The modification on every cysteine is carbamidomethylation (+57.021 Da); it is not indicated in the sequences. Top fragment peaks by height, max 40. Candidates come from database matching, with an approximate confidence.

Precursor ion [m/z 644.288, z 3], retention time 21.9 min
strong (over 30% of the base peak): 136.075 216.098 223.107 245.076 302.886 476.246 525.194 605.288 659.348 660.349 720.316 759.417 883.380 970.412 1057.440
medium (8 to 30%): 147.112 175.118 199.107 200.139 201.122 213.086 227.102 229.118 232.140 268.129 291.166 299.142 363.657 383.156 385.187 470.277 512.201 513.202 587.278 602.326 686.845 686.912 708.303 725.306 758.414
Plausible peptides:
* [+42.0106]-STNTDLSLSSYDEGQGSK [probable, 90%]
Modified residues: acetylation on the N-terminus; Formula: C78H123N21O36; Monoisotopic mass: 1929.8440 Da; Intensity explained: 39%; Backbone bonds with an ion: 8 of 17; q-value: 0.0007; Source protein: HIG1 domain family member 1A, mitochondrial (Higd1a, Q9JLR9); Precursor neutral mass: 1929.842 Da
Annotation: 136.075 [Y immonium] | 147.112 [y1] | 213.086 [b2-H2O] | 291.166 [y3] | 476.246 [y5] | 587.278 [y6-H2O] | 605.288 [y6] | 720.316 [y7] | 883.380 [y8] | 970.412 [y9] | 1057.440 [y10]

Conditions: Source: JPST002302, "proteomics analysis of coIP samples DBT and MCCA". Organism(s): Mus musculus. Digestion: trypsin. Fragmentation: HCD; instrument: Q Exactive.